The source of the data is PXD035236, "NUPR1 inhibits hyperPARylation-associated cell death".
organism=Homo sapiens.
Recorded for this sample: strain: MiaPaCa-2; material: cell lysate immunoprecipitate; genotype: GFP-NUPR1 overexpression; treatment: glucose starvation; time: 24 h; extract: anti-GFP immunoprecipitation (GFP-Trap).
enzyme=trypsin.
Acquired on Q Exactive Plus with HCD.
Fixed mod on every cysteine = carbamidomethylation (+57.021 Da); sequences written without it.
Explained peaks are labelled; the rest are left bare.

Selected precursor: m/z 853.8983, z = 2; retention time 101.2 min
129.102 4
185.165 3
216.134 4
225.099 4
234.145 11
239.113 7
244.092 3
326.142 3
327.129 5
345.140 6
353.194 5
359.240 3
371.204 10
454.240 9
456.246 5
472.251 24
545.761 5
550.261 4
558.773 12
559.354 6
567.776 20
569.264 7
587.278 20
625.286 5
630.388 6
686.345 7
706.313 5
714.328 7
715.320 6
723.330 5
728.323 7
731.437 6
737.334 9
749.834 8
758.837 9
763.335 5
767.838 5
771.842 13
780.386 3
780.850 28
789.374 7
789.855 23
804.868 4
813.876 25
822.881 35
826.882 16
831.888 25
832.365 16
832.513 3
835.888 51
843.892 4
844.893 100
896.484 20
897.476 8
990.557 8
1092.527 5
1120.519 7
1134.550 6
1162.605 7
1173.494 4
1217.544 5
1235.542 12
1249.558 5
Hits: no confident match
Measured neutral mass: 1705.782 Da